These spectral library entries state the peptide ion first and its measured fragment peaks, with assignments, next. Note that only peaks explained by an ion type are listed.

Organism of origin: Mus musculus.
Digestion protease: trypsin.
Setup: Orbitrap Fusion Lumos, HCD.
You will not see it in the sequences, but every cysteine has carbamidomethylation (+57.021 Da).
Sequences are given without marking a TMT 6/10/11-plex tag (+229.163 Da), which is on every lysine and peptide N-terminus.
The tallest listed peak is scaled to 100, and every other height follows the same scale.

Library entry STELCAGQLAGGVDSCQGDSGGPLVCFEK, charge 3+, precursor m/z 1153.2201
[133.043:4] imm C(cam)
[183.149:5] int PL-CO
[211.144:5] int PL
[230.170:31] tag ion
[257.124:4] int AGQ
[289.097:5] int CQ
[317.202:5] b(1)
[376.276:33] y(1)
[418.251:5] b(2)
[461.144:4] int CQGD
[505.319:16] y(2)
[519.298:6] a(3)
[547.293:21] b(3)
[632.383:6] a(4)
[652.387:28] y(3)
[660.377:29] b(4)
[792.414:12] a(5)
[795.391:6] y(4)-NH3
[812.418:100] y(4)
[820.407:40] b(5)
[863.451:7] a(6)
[891.444:27] b(6)
[911.486:31] y(5)
[948.466:25] b(7)
[1024.573:11] y(6)
[1048.530:21] a(8)
[1076.525:72] b(8)
[1121.623:29] y(7)
[1161.613:5] y(8)-NH3
[1178.644:15] y(8)
[1189.608:38] b(9)
[1235.666:23] y(9)
[1260.646:27] b(10)
[1317.668:10] b(11)
[1322.699:21] y(10)
[1374.687:10] b(12)
[1437.725:8] y(11)
[1445.764:4] a(13)
[1473.755:9] b(13)
[1494.746:19] y(12)
[1588.781:7] b(14)
[1605.778:5] y(13)-NH3
Chance of being right: 99%

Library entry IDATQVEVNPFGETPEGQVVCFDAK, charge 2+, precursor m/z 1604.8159
[186.087:4] int GQ
[212.103:4] int NP
[217.133:4] int PF-CO
[230.170:64] tag ion
[245.128:4] int PF
[284.124:4] int PEG
[315.259:16] a(1)
[343.254:22] b(1)
[376.276:30] y(1)
[412.182:12] int PEGQ
[431.193:5] int PFGE
[447.313:86] y(2)
[458.281:73] b(2)
[501.323:9] a(3)
[511.250:9] int PEGQV
[529.318:37] b(3)
[532.237:5] int PFGET
[562.340:20] y(3)
[602.372:11] a(4)
[610.321:4] int PEGQVV
[612.355:10] b(4)-H2O
[630.366:37] b(4)
[709.408:15] y(4)
[730.429:20] a(5)
[740.414:18] b(5)-H2O
[758.424:89] b(5)
[829.496:11] a(6)
[839.476:5] b(6)-H2O
[857.493:50] b(6)
[869.438:33] y(5)
[958.539:16] a(7)
[968.507:27] y(6)
[986.535:100] b(7)
[1057.609:6] a(8)
[1058.615:6] a(8) isotope
[1067.579:14] y(7)
[1085.603:38] b(8)
[1171.651:7] a(9)
[1199.644:37] b(9)
[1252.655:10] y(9)
[1478.748:19] y(11)
Chance of being right: 99%

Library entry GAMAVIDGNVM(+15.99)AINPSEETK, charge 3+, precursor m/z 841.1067
[185.092:7] int PS
[229.118:5] int ID
[230.170:47] tag ion
[287.099:7] int DGN
[376.276:55] y(1)
[451.247:5] y(6)-H2O^2
[460.250:10] y(6)^2
[477.323:26] y(2)
[489.270:13] b(3)
[560.307:45] b(4)
[606.366:19] y(3)
[631.379:7] a(5)
[659.375:100] b(5)
[717.394:6] y(4)-H2O
[735.409:14] y(4)
[772.459:36] b(6)
[822.441:16] y(5)
[887.486:35] b(7)
[901.487:11] y(6)-H2O
[919.493:80] y(6)
[944.507:11] b(8)
[1016.511:9] y(7)-NH3
[1030.549:10] a(9)
[1033.537:34] y(7)
[1058.552:50] b(9)
[1146.618:7] y(8)
[1157.614:13] b(10)
[1217.661:7] y(9)
Chance of being right: 99%

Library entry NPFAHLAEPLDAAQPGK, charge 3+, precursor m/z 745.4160
[183.149:4] int PL-CO
[211.144:2] int PL
[230.170:13] tag ion
[251.150:2] int HL
[265.679:3] y(3)^2
[316.218:2] a(1)
[326.171:15] int PLD
[344.213:12] b(1)
[376.276:14] y(1)
[397.208:7] int PLDA
[398.719:52] b(5)^2
[433.297:16] y(2)
[441.264:6] b(2)
[451.230:2] int HLAE
[455.261:20] b(6)^2
[468.245:4] int PLDAA
[490.780:18] b(7)^2
[530.350:100] y(3)
[555.301:26] b(8)^2
[560.339:4] a(3)
[566.309:2] int PFAHL
[588.334:17] b(3)
[596.304:2] int PLDAAQ
[603.827:8] b(9)^2
[631.376:7] a(4)
[637.347:2] int PFAHLA
[640.398:4] y(4)-H2O
[641.382:15] y(4)-NH3
[658.409:8] y(4)
[659.371:80] b(4)
[708.878:2] b(11)-H2O^2
[717.883:15] b(11)^2
[729.445:9] y(5)
[753.401:5] b(12)^2
[768.435:9] a(5)
[783.456:3] y(6)-NH3
[796.430:31] b(5)
[800.482:11] y(6)
[881.519:3] a(6)
[898.483:2] y(7)-NH3
[909.514:16] b(6)
[915.509:9] y(7)
[980.551:14] b(7)
[1028.593:3] y(8)
[1081.599:4] a(8)
[1108.617:2] y(9)-NH3
[1109.593:19] b(8)
[1125.646:11] y(9)
[1325.725:2] y(11)
Chance of being right: 99%